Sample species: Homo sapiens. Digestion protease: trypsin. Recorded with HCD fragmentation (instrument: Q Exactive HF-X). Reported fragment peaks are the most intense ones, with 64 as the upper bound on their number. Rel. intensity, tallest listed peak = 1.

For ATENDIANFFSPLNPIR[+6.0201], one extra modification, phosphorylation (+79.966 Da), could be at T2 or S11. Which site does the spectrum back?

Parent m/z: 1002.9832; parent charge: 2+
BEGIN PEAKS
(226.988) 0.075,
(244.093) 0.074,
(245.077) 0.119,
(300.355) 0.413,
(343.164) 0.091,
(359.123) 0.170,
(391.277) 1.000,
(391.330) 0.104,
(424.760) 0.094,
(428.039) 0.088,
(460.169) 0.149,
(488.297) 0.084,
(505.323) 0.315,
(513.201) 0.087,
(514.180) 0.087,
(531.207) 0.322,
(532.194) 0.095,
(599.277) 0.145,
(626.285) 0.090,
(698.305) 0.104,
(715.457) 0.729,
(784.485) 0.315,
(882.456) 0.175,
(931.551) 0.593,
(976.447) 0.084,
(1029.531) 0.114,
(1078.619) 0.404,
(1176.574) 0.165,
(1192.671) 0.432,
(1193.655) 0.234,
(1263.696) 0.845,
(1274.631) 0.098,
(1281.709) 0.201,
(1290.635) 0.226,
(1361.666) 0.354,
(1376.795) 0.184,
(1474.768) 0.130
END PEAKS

Supporting ion data: b5 at 531.207, y10 at 1290.635 and y11 at 1361.666. Fit: S11, not T2. Site: S11. Peptide: ATENDIANFFS[+79.9663]PLNPIR[+6.0201].

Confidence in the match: 0.99
Fragment annotation:
m/z 244.093: int(EN)
m/z 343.164: int(NDI)
m/z 359.123: int(END)
m/z 391.277: y3
m/z 460.169: int(TEND)
m/z 488.297: y4-NH3
m/z 505.323: y4
m/z 513.201: b5-H2O
m/z 514.180: b5-NH3
m/z 531.207: b5
m/z 626.285: b6-H2O
m/z 698.305: b7-NH3
m/z 715.457: y6
m/z 784.485: y7-H3PO4
m/z 882.456: y7
m/z 931.551: y8-H3PO4
m/z 976.447: b9
m/z 1029.531: y8
m/z 1078.619: y9-H3PO4
m/z 1176.574: y9
m/z 1192.671: y10-H3PO4
m/z 1263.696: y11-H3PO4
m/z 1290.635: y10
m/z 1361.666: y11
m/z 1376.795: y12-H3PO4
m/z 1474.768: y12